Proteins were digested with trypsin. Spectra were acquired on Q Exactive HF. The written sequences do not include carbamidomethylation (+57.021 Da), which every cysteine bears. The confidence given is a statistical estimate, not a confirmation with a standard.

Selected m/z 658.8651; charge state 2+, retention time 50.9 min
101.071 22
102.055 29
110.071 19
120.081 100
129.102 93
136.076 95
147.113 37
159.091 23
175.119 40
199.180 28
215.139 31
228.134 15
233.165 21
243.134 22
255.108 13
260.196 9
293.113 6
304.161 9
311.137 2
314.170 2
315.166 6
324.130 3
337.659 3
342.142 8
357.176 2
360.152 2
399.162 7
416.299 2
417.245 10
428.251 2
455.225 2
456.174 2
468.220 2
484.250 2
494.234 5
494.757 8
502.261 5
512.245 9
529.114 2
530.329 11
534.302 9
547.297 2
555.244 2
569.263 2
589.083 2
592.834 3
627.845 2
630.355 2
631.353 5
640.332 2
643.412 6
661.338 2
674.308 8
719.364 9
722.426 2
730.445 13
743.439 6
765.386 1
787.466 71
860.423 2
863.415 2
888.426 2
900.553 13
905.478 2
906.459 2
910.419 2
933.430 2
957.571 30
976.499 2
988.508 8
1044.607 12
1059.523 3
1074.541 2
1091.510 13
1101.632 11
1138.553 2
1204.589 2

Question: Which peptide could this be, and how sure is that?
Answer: GGTGSGLGSLLLER
Certainty: very strong, 99%

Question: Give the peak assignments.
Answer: {"787.466": "y7+", "175.119": "y1+", "957.571": "y9+", "102.055": "imm E", "228.134": "internal GLG", "730.445": "y6+", "900.553": "y8+", "255.108": "b4-H2O+", "1044.607": "y10+", "530.329": "y4+", "1101.632": "y11+", "417.245": "y3+", "304.161": "y2+", "512.245": "b7-H2O+", "342.142": "b5-H2O+", "674.308": "b9+", "399.162": "b6-H2O+", "315.166": "internal GSGL", "643.412": "y5+", "592.834": "y12-H2O++", "360.152": "b5+", "630.355": "y13++", "569.263": "b8-H2O+"}

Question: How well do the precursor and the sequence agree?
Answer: The calculated m/z equals 658.8621; accordingly, the error equals +4.6 ppm.